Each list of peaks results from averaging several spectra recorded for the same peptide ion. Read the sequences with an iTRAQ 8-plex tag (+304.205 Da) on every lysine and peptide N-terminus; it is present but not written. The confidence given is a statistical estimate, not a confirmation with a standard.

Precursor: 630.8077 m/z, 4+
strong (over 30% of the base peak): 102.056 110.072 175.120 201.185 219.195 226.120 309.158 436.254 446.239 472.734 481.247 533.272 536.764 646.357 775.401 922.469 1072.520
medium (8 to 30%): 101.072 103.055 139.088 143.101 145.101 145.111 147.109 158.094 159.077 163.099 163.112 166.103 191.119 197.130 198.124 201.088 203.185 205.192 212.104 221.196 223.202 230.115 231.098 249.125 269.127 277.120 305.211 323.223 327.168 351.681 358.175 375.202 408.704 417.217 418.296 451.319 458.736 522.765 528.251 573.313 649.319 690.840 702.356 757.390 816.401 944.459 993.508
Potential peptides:
1. MHENQQPQTEAFELSAAER	99%
Formula: C99[13C]7H166N31[15N]O37S; Theoretical neutral mass: 2519.2018 Da; Explained intensity: 74%; Backbone bonds with an ion: 15 of 18; Order taken from the database: P7-Q8, T9-E10, A17-E18
Ion assignments: y1 +R (175.120) | y3 +AE (375.202) | y4 +A (446.239) | y5 +S (533.272) | y6 +L (646.357) | y7 +E (775.401) | y8 +F (922.469) | y9 +A (993.508) | b1 +M (436.254) | b2 +H (573.313) | b3 +E (702.356) | b3++ (351.681) | b4 +N (816.401) | b4++ (408.704) | b5 +Q (944.459) | b5++ (472.734) | b6 +Q (1072.520) | b6++ (536.764) | b8++ +PQ (649.319) | y1-NH3 (158.094) | y3-NH3 (358.175) | y7-H2O (757.390) | b6-NH3++ (528.251) | b9-H2O++ (690.840) | SA internal (159.077) | QP-CO internal (198.124) | EA internal (201.088) | QT-H2O internal (212.104) | QP internal (226.120) | QT internal (230.115) | TE internal (231.098) | FE-CO internal (249.125) | FE internal (277.120) | PQT-H2O internal (309.158) | PQT internal (327.168) | Imm-Q (101.072) | Imm-E (102.056) | Imm-H (110.072) | tag ion (305.211)

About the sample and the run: The material is from Escherichia coli. The experiment used HCD for fragmentation.